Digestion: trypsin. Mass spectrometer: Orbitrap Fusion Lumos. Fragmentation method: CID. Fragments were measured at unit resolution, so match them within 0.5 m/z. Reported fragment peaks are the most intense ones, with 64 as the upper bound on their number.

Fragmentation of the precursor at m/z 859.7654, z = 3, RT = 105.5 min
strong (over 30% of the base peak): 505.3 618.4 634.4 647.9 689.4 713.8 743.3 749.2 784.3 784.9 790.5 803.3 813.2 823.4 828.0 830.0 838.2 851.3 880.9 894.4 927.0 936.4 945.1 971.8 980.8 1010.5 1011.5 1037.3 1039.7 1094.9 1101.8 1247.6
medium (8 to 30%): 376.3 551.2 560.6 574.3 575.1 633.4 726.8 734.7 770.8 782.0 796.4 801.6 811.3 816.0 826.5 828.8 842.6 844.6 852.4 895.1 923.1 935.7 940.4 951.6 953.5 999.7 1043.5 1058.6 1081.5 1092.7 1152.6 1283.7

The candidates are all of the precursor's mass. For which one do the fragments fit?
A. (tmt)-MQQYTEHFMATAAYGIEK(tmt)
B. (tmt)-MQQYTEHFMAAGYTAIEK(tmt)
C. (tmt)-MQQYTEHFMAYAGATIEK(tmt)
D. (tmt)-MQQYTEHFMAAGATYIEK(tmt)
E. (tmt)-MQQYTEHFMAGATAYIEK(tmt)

Choice B ((tmt)-MQQYTEHFMAAGYTAIEK(tmt)). b and y ions matched: 17 for A, 21 for B, 18 for C, 17 for D and 18 for E.

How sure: high
Fragment assignments: 376.3 [y1], 505.3 [y2], 618.4 [y3], 689.4 [y4], 790.5 [y5], 953.5 [y6], 1081.5 [y8], 1152.6 [y9], 1283.7 [y10], 574.3 [b7++], 647.9 [b8++], 713.8 [b9++], 749.2 [b10++], 813.2 [b12++], 894.4 [b13++], 945.1 [b14++], 1037.3 [b16++], 1101.8 [b17++], 633.4 [y10-H2O++], 1092.7 [b17-H2O++], 784.3 [b11++ or y12++], 980.8 [b15++ or y15++], 1010.5 [y7 or b6]